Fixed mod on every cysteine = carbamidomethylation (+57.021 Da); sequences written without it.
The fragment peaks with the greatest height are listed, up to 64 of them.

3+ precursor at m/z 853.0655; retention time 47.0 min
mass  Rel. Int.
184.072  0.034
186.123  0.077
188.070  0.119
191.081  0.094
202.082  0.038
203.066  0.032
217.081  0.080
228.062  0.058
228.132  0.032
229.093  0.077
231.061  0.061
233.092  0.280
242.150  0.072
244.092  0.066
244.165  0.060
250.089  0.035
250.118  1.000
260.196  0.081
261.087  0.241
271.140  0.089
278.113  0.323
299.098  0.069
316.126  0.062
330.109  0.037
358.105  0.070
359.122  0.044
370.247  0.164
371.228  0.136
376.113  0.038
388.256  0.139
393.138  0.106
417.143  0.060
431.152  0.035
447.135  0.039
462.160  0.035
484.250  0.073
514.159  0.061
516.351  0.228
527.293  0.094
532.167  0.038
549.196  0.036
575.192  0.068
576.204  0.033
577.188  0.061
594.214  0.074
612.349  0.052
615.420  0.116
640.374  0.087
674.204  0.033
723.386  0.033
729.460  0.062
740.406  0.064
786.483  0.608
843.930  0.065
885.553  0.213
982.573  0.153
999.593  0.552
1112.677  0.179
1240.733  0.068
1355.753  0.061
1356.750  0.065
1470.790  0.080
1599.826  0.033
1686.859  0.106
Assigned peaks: y(2) +LK = 260.196, y(3) +Q = 388.256, y(4) +K = 516.351, y(5) +V = 615.420, y(6) +N = 729.460, y(7) +G = 786.483, y(8) +V = 885.553, y(9) +N = 999.593, y(10) +I = 1112.677, y(11) +Q = 1240.733, y(12) +D = 1355.753, y(13) +D = 1470.790, y(14) +E = 1599.826, y(15) +S = 1686.859, y(15)^2 = 843.930, b(2) +NY = 278.113, b(3) +D = 393.138, b(5) +SN = 594.214, y(3)-18 = 370.247, y(3)-17 = 371.228, y(9)-17 = 982.573, y(11)-17^2 = 612.349, b(2)-17 = 261.087, b(3)-17 = 376.113, b(4)-18 = 462.160, b(5)-18 = 576.204, b(5)-17 = 577.188, a(2) = 250.118, int(SN-18) = 184.072, int(SN) = 202.082, int(DS) = 203.066, int(SE) = 217.081, int(IN) = 228.132, int(NN) = 229.093, int(DD) = 231.061, int(QI) = 242.150, int(DQ) = 244.092, int(NVG) = 271.140, int(SNN) = 316.126, int(DSNN) = 431.152, int(SEDD) = 447.135, y(12) M+1 = 1356.750
Top hit: NYDSNNYSEDDQINVGNVKQLK
Confidence in the match: 99%
Other candidates: none found
Error: +0.7 ppm; Share of listed intensity explained: 78%; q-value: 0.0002; Protein match: Methanol dehydrogenase (Cytochrome) large subunit apoprotein (SAMN04488557_2193, A0A1I7NHC5); Residues: 52-73; Measured neutral mass: 2556.175 Da

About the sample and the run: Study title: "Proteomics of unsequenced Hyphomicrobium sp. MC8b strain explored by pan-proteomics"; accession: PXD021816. The material is from Hyphomicrobium sp. MC8b. Conditions of this sample: strain: MC8b; material: cells; medium: mineral minimal medium; time: exponential phase; genome: PRJEB40967. Digestion protease: trypsin. The measurements were made on Q Exactive HF.